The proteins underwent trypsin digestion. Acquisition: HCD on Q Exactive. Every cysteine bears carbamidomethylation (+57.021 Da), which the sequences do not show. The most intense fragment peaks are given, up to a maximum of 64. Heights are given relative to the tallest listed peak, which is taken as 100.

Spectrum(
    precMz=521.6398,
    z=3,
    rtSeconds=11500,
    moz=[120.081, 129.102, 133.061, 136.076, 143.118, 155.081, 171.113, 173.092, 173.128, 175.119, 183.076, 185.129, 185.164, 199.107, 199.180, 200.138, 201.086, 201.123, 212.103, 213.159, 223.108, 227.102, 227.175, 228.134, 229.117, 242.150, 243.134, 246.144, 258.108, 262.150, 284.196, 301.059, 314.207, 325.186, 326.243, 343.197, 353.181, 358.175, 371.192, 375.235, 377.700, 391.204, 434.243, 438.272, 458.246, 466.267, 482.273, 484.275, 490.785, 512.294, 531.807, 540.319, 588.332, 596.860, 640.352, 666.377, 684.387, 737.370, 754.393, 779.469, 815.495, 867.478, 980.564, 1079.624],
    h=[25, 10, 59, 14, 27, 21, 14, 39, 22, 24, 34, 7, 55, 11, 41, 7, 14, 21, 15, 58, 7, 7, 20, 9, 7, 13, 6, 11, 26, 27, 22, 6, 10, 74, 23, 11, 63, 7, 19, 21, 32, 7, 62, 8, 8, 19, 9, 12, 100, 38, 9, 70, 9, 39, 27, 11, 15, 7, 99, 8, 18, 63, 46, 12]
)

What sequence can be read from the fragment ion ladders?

The neutral mass is 1561.898 Da for the 3+ precursor at m/z 521.6398.

y ions: C-terminus first, starting mass water plus a proton (19.018):
y1 175.119: +156.101 = R
y2 262.150: +87.031 = S
y3 375.235: +113.085 = L/I
y4 512.294: +137.059 = H
y5 640.352: +128.058 = Q
y6 754.393: +114.041 = N
y7 867.478: +113.085 = L/I
y8 980.564: +113.086 = L/I
y9 1079.624: +99.060 = V
Gap between the last y ion and the whole peptide (MH+): 483.28 = an unassigned stretch

b series, N-terminal residue first, counted from a proton (1.007):
b2 201.086: +200.079 = a gap consistent with A + E
b3 258.108: +57.022 = G
b4 371.192: +113.084 = L/I
b5 484.275: +113.083 = L/I

Partial sequence: {200.079}GLLVLLNQHLSR. I and L are not distinguished.

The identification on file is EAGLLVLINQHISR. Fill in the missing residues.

- EA: calculated 200.080, observed 200.079
Total: 1561.894 Da calculated, 1561.898 Da from the precursor.

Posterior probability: 0.99
Assigned peaks: {"int(GL-CO)": 143.118, "int(GL)": 171.113, "a2": 173.092, "int(IS-CO)": 173.128, "y1": 175.119, "b2-H2O": 183.076, "int(LV-CO)": 185.164, "int(LL-CO)": 199.180, "int(IN-CO)": 200.138, "b2": 201.086, "int(IS)": 201.123, "int(LV)": 213.159, "int(LL)": 227.175, "int(IN)": 228.134, "int(AGL)": 242.150, "b3": 258.108, "y2": 262.150, "int(GLL)": 284.196, "int(LLV)": 326.243, "a4": 343.197, "b4-H2O": 353.181, "b4": 371.192, "y3": 375.235, "y6(2+)": 377.700, "y7(2+)": 434.243, "b5-H2O": 466.267, "y8-NH3(2+)": 482.273, "b5": 484.275, "y8(2+)": 490.785, "y4": 512.294, "y9-NH3(2+)": 531.807, "y9(2+)": 540.319, "y10(2+)": 596.860, "y5": 640.352, "y6-NH3": 737.370, "y6": 754.393, "y7": 867.478, "y8": 980.564, "y9": 1079.624}